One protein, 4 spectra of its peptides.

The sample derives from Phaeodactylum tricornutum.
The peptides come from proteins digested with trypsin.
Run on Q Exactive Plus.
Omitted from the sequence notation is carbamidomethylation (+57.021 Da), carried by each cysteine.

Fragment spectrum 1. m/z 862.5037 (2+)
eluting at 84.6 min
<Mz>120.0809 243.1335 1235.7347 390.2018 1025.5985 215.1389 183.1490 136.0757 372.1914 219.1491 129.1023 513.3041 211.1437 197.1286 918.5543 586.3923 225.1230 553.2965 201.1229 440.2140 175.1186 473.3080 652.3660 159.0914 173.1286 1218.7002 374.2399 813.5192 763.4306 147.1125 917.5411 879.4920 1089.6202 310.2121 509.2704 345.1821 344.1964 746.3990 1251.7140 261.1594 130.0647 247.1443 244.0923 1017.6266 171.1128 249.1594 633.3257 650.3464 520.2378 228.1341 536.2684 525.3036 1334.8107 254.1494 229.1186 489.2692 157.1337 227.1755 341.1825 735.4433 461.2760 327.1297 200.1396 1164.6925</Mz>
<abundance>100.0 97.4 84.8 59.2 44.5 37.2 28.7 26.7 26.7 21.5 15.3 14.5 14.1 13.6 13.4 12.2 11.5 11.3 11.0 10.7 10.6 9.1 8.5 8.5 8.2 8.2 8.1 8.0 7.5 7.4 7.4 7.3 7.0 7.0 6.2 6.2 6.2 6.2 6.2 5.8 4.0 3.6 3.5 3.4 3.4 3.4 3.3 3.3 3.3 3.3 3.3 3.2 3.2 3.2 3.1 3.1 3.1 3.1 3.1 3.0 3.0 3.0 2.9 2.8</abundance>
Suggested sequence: ELFVPLPDNLLVNLK (99%)
Matched peaks:
120.0809,F immonium
129.1023,y1-H2O
147.1125,y1
183.1490,internal-PL-CO
197.1286,internal-VP
200.1396,internal-NL-CO
211.1437,internal-PL
215.1389,a2
219.1491,internal-FV-CO
225.1230,b2-H2O
227.1755,internal-LL
228.1341,internal-NL
243.1335,b2
247.1443,internal-FV
261.1594,internal-LF
310.2121,internal-VPL
327.1297,internal-PDN
344.1964,internal-FVP
372.1914,b3-H2O
374.2399,y3
390.2018,b3
440.2140,internal-LPDN
461.2760,a4
473.3080,y4
489.2692,b4
513.3041,y9^2
553.2965,internal-PDNLL
586.3923,y5
650.3464,internal-PLPDNL
652.3660,internal-PDNLLV
813.5192,y7
1025.5985,y9
1218.7002,y11-NH3
1235.7347,y11
1334.8107,y12

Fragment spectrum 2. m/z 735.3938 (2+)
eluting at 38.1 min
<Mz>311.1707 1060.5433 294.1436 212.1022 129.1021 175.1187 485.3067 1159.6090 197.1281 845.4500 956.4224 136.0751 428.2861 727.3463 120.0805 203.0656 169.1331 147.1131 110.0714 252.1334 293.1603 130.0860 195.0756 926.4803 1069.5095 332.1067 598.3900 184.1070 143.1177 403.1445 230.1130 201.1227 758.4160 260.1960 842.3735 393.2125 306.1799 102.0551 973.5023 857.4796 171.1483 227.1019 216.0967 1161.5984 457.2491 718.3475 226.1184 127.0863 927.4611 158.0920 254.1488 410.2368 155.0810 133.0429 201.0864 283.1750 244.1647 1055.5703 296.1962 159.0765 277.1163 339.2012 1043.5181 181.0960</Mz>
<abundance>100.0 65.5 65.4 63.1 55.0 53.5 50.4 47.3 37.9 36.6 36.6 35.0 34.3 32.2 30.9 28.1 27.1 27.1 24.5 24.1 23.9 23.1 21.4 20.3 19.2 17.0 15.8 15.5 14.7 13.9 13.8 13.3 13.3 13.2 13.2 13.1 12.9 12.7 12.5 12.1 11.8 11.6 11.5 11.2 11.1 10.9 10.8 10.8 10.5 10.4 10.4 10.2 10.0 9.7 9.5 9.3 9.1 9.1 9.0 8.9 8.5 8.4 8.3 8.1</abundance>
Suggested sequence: NPVVSQSCLGPALK (99%)
Matched peaks:
127.0863,internal-GP-CO
129.1021,y1-H2O
130.0860,y1-NH3
133.0429,C(cam) immonium
147.1131,y1
155.0810,internal-GP
169.1331,internal-PV-CO
184.1070,a2
195.0756,b2-NH3
197.1281,internal-PV
212.1022,b2
216.0967,internal-SQ
226.1184,internal-GPA
260.1960,y2
283.1750,a3
293.1603,b3-H2O
294.1436,b3-NH3
296.1962,internal-PVV
311.1707,b3
339.2012,internal-LGPA
393.2125,b4-NH3
410.2368,b4
428.2861,y4
485.3067,y5
598.3900,y6
758.4160,y7
845.4500,y8
973.5023,y9
1043.5181,y10-NH3
1060.5433,y10
1159.6090,y11

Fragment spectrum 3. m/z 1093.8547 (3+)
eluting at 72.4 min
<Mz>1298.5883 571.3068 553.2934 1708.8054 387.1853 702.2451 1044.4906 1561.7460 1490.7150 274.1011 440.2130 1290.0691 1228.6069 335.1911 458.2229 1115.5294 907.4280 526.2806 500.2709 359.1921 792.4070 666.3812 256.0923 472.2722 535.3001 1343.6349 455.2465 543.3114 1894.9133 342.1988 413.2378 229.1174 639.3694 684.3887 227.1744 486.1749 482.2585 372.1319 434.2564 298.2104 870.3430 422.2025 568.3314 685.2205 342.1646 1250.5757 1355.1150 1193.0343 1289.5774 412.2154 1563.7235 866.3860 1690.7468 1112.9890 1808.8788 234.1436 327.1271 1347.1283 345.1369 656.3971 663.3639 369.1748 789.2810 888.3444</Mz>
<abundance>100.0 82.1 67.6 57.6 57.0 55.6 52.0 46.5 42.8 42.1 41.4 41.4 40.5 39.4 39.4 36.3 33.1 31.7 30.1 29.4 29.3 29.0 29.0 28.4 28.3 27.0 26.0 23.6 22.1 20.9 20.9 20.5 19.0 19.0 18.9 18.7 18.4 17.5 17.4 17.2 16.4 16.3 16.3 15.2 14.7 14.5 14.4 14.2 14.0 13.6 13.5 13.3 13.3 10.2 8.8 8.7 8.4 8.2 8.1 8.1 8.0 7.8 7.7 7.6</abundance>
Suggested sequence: GTDLLALPNCNTDSVFAFDLAHDEQTVTSK (99%)
Matched peaks:
227.1744,internal-LL
229.1174,internal-DL
234.1436,y2
256.0923,b3-H2O
274.1011,b3
298.2104,internal-LLA
335.1911,y3
342.1988,internal-DLL
359.1921,a4
369.1748,b4-H2O
372.1319,internal-PNC
387.1853,b4
413.2378,internal-DLLA
434.2564,y4
458.2229,internal-EQTV
472.2722,a5
482.2585,b5-H2O
486.1749,internal-PNCN
500.2709,b5
535.3001,y5
543.3114,a6
553.2934,b6-H2O
571.3068,b6
656.3971,a7
663.3639,y6
666.3812,b7-H2O
684.3887,b7
702.2451,internal-PNCNTD
792.4070,y7
907.4280,y8
1044.4906,y9
1115.5294,y10
1193.0343,y21^2
1228.6069,y11
1289.5774,y23-H2O^2
1290.0691,y23-NH3^2
1298.5883,y23^2
1343.6349,y12
1355.1150,y24^2
1490.7150,y13
1561.7460,y14
1708.8054,y15
1894.9133,y17

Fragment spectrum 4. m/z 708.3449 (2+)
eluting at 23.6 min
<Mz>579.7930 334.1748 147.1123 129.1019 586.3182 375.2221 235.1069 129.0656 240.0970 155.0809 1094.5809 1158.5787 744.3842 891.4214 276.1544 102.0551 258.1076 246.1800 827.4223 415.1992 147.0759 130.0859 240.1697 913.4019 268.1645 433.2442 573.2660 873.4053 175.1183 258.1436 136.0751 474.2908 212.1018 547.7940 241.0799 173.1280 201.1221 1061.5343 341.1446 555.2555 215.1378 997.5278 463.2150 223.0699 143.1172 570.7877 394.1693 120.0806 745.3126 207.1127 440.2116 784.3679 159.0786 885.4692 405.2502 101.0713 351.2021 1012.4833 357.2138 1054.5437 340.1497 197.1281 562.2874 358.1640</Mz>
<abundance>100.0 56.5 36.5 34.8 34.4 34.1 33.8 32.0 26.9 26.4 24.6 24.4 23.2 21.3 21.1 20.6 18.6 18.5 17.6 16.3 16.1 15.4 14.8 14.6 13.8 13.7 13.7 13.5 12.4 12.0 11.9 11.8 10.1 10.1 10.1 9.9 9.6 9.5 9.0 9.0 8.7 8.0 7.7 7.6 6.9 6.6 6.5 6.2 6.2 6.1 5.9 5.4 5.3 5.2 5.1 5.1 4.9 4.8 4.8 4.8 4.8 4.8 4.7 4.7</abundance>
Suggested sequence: EQPGIM[+15.9949]GTPNEVK (99%)
Matched peaks:
101.0713,Q immonium
102.0551,a1
129.1019,y1-H2O
130.0859,y1-NH3
147.1123,y1
155.0809,internal-PG
212.1018,internal-PN
240.0970,b2-H2O
241.0799,b2-NH3
246.1800,y2
258.1076,b2
268.1645,internal-PGI
341.1446,internal-PNE
357.2138,y3-H2O
375.2221,y3
394.1693,b4-H2O
415.1992,internal-PGIM[+15.9949]
440.2116,internal-PNEV
547.7940,y11-CH4SO^2
570.7877,y11-H2O^2
573.2660,internal-PGIM[+15.9949]GT
579.7930,y11^2
586.3182,y5
744.3842,y7
827.4223,y8-CH4SO
873.4053,y8-H2O
891.4214,y8
997.5278,y10-CH4SO
1061.5343,y10
1094.5809,y11-CH4SO
1158.5787,y11

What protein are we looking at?
Uncharacterized protein (PTTT1_LOCUS7803, A0A8J9S126).

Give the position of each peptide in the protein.
ELFVPLPDNLLVNLK (202-216), NPVVSQSCLGPALK (236-249), EQPGIMGTPNEVK (281-293), GTDLLALPNCNTDSVFAFDLAHDEQTVTSK (396-425).

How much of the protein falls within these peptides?
Sequence coverage is 11% (72 of 680 residues).